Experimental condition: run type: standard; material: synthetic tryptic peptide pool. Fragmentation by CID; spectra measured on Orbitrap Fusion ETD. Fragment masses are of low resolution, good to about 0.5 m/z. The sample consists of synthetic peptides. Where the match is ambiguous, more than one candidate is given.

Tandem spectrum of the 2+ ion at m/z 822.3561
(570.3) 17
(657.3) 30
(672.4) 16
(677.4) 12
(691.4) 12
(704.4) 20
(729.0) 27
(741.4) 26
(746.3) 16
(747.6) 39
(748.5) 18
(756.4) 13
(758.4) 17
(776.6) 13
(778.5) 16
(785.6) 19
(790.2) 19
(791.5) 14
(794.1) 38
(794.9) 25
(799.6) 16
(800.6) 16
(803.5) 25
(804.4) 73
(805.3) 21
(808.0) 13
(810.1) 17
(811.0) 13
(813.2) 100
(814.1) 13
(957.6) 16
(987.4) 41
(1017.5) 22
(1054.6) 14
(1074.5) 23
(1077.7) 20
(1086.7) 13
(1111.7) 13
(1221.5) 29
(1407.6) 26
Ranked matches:
1) HAPLEEFYSFGESM (confidence 0.90)
Mods: none; Formula: C75H102N16O24S; Monoisotopic mass: 1642.6974 Da; Intensity explained: 32%; Bond coverage: 5 of 13; Specificity: one end was not made by the enzyme
Matched peaks: {"813.2": "parent-18^2", "987.4": "b8", "657.3": "y6", "1221.5": "b10", "1407.6": "b12", "1074.5": "b9", "704.4": "b12^2", "570.3": "y5", "677.4": "b6"}